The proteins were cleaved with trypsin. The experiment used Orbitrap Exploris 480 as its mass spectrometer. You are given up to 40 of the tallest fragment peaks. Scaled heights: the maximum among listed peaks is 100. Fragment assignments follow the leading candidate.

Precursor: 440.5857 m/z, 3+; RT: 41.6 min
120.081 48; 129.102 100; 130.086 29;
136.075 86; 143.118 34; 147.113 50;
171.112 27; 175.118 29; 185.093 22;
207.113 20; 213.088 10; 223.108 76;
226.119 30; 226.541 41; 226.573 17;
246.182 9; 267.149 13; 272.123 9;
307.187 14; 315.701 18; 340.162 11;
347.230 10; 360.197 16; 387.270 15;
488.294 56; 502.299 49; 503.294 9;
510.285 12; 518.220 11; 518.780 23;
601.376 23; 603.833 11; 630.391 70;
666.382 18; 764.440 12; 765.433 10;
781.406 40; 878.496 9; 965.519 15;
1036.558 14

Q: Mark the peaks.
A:
- y1-18, 129.102
- y1-17, 130.086
- immonium Y, 136.075
- a2, 143.118
- y1, 147.113
- b2, 171.112
- y5, 488.294
- y10^2, 518.780
- y6, 601.376
- y12^2, 603.833
- y7, 764.440
- y8, 878.496
- y9, 965.519
- y10, 1036.558

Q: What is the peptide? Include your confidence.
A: IGIASNYLGAGRK
ID confidence: confident, 99%

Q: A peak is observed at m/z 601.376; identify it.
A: m/z 601.376 is y6: the last 6 residues (LGAGRK), charge 1+.